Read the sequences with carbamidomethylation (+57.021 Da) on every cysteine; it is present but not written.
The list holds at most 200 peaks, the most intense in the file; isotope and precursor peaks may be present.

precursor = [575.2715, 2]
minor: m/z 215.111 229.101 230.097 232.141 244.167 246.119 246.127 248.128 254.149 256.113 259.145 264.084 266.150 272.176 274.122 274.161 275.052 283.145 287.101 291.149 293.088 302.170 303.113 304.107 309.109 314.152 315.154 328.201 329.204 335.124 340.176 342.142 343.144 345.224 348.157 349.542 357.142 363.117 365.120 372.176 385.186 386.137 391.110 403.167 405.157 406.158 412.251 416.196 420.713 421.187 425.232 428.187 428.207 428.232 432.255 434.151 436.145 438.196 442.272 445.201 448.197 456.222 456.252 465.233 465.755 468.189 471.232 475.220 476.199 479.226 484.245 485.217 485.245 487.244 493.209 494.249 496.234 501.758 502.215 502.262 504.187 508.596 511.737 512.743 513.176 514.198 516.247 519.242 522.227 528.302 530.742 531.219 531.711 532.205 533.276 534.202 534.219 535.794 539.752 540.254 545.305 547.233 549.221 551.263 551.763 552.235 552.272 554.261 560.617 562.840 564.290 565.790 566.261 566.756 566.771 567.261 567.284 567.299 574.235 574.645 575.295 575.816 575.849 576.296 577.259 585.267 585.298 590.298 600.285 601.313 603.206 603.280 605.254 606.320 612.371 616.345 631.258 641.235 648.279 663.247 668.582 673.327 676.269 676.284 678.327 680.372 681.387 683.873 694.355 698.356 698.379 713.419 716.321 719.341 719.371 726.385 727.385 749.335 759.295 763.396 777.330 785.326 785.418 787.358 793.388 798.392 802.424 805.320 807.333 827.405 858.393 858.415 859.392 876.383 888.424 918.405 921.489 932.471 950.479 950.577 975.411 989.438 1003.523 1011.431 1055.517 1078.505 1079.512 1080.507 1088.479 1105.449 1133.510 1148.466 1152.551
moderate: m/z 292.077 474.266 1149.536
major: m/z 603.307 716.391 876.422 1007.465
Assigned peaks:
- 232.141: y2
- 345.224: y3
- 474.266: y4
- 603.307: y5
- 716.391: y6
- 876.422: y7
- 1007.465: y8
- 1078.505: y9
- 539.752: y9^2+
- 274.122: b3
- 434.151: b4
- 547.233: b5
- 676.284: b6
- 805.320: b7
- 918.405: b8
- 215.111: y2-NH3
- 328.201: y3-NH3
- 456.252: y4-H2O
- 585.298: y5-H2O
- 698.379: y6-H2O
- 858.415: y7-H2O
- 530.742: y9-H2O^2+
- 256.113: b3-H2O
- 246.127: a3
- 406.158: a4
- 519.242: a5
- 648.279: a6
- 777.330: a7
- 566.261: precursor-H2O^2+
- 566.756: precursor-NH3^2+
- 1149.536: precursor
- 264.084: int MC-CO
- 292.077: int MC
- 363.117: int AMC
- 372.176: int LEE
- 403.167: int CLE
- 476.199: int AMCL
- 532.205: int CLEE
- 534.202: int MCLE
- 540.254: y9^2+ isotope
- 567.261: precursor-NH3^2+ isotope
- 1079.512: y9 isotope
Possible identities:
* AAMCLEELGR [0.99]
Modifications: only the fixed ones
Chemical formula: C46H80N14O16S2
Bonds covered: 8 of 9
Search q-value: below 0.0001
Source protein: Tetratricopeptide TPR_2 repeat protein (Amuc_1240, B2URI0)
Location: 82-91
Species: Akkermansia muciniphila
Neutral mass: 1148.528 Da

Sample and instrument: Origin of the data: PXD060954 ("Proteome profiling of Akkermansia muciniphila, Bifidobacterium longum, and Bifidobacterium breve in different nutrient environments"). Organism(s): Akkermansia muciniphila ATCC BAA-835. Peptides were produced with trypsin as the protease. The instrument used was timsTOF Pro.